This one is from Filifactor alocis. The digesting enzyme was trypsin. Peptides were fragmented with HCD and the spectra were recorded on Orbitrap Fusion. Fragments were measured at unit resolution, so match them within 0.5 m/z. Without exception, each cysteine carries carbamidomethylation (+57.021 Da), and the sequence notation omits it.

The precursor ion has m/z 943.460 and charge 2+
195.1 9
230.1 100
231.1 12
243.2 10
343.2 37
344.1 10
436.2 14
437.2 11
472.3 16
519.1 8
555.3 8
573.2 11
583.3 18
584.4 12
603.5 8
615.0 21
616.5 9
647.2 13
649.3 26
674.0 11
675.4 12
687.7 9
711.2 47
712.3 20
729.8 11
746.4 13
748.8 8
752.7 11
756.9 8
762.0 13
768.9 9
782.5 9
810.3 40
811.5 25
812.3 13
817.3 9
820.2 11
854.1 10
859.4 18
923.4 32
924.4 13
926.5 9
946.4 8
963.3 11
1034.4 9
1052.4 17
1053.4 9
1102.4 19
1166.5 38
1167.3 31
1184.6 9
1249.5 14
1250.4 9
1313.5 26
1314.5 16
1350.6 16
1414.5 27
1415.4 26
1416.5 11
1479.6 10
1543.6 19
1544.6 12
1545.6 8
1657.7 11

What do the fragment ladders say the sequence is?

Charge 2+ and m/z 943.460 put the neutral mass of the precursor at 1884.905 Da.

y ladder (C-terminus first), start = water + proton (19.018):
y ion 436.2: +417.2 = residues not identified by this step
y ion 583.3: +147.1 = tentatively F, or M(+15.99)
y ion 711.2: +127.9 = K/Q
y ion 810.3: +99.1 = V
y ion 923.4: +113.1 = L/I
y ion 1052.4: +129.0 = E
y ion 1166.5: +114.1 = N
y ion 1313.5: +147.0 = F
y ion 1414.5: +101.0 = T
y ion 1543.6: +129.1 = E
MH+ exceeds the last y ion by 342.3, corresponding to a gap that may be R + W (this step gives no order)

From a start of one proton (1.007), the b ions read from the N-terminal end:
b2 230.1: +229.1 = a gap that may be D + N, or K/Q + T (this step gives no order)
b3 343.2: +113.1 = L/I
b4 472.3: +129.1 = E
b5 573.2: +100.9 = T
b ion 963.3: +390.1 = residues not identified by this step

Putting the steps together: [229.1]LETFNELV(K/Q)[147.1][417.2]. This is not a full sequence. Mass does not tell L from I, so L stands for either.

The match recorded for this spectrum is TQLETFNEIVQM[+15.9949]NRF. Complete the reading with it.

- TQ: calculated 229.106, observed 229.1
- M[+15.9949]: calculated 147.035, observed 147.1
- NRF: calculated 417.212, observed 417.2
Calculated mass 1884.904 Da; observed 1884.905 Da.

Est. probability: 99%
Ions assigned: 436.2: y3 | 583.3: y4 | 711.2: y5 | 810.3: y6 | 923.4: y7 | 1052.4: y8 | 1166.5: y9 | 1313.5: y10 | 1414.5: y11 | 1543.6: y12 | 230.1: b2 | 343.2: b3 | 472.3: b4 | 573.2: b5 | 963.3: b8 | 555.3: b5-H2O | 817.3: b7-NH3 | 946.4: b8-NH3 | 712.3: y5 M+1 | 811.5: y6 M+1 | 924.4: y7 M+1 | 1053.4: y8 M+1 | 1167.3: y9 M+1 | 1314.5: y10 M+1 | 1415.4: y11 M+1 | 1544.6: y12 M+1